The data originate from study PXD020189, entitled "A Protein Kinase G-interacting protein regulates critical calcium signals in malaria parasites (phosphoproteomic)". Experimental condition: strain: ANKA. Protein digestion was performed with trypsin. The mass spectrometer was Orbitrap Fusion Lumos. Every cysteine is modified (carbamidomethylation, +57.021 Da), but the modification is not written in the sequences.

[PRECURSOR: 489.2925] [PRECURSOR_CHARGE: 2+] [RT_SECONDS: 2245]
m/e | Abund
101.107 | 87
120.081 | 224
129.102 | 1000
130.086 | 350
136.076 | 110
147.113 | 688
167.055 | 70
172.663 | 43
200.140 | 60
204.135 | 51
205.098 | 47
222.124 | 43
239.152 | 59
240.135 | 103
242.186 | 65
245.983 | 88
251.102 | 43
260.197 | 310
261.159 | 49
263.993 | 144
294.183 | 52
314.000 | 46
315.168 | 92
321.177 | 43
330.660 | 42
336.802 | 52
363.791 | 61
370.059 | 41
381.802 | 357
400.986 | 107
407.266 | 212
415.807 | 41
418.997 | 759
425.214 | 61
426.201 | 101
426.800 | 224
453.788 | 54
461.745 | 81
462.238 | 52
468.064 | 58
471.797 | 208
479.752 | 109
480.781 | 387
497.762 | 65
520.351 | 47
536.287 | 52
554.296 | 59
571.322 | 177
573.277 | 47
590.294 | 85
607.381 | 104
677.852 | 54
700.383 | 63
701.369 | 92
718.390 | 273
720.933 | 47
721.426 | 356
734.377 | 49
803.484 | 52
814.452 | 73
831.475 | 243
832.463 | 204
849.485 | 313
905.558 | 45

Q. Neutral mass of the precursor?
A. M = (m/z − 1.00728) × 2 = 976.570 Da.

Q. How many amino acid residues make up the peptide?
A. Residues: 8.

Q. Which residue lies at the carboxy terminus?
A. Lysine (K).

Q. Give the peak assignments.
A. 101.107 = a1+; 120.081 = immonium F; 129.102 = y1-H2O+; 130.086 = y1-NH3+; 147.113 = y1+; 239.152 = b2-H2O+; 240.135 = b2-NH3+; 242.186 = y2-H2O+; 260.197 = y2+; 261.159 = internal LF; 315.168 = internal NSL; 407.266 = y3+; 462.238 = internal NSLF; 480.781 = prec-NH3++; 520.351 = y4+; 554.296 = b5-NH3+; 571.322 = b5+; 607.381 = y5+; 700.383 = b6-H2O+; 701.369 = b6-NH3+; 718.390 = b6+; 721.426 = y6+; 803.484 = a7+; 814.452 = b7-NH3+; 831.475 = b7+; 832.463 = y7-NH3+; 849.485 = y7+

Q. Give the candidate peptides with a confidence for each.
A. KQNSLFLK
P(correct): 0.99
Also possible: nothing close

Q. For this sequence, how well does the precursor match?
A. The deviation from the calculated m/z of 489.2926 is -0.1 ppm.

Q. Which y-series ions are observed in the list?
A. y1, y2, y3, y4, y5, y6 and y7.

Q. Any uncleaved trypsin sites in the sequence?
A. 1, located after K1.